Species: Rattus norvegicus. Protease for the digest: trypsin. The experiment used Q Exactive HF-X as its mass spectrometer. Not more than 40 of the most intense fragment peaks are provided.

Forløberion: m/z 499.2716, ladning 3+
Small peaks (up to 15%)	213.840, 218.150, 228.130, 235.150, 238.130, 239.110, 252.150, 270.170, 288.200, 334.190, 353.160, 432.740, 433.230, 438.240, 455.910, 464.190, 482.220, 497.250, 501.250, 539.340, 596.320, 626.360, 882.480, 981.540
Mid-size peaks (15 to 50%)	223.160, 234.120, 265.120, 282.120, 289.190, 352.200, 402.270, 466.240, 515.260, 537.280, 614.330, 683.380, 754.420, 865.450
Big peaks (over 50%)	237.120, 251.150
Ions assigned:
y2: 218.150
b2: 251.150
internal TY: 265.120
y5 2+: 270.170
internal GSH: 282.120
y3: 289.190
b3-H2O: 334.190
b3: 352.200
y4: 402.270
y9-H2O 2+: 432.740
y9-NH3 2+: 433.230
b4-H2O: 497.250
b4: 515.260
y5: 539.340
b5-H2O: 596.320
b5: 614.330
y6: 626.360
y7: 683.380
y8: 754.420
y9-NH3: 865.450
y9: 882.480
y10: 981.540
Candidate: IHTYVQAGSHIAAK, probability 0.99
Mods: none | Error: -0.9 ppm | Matched intensity: 63% | Backbone bonds with an ion: 11 of 13 | From protein: Catalase (Cat, P04762) | Protein positions: 509-522 | Residues whose order the peaks leave open: I1-H2, A13-K14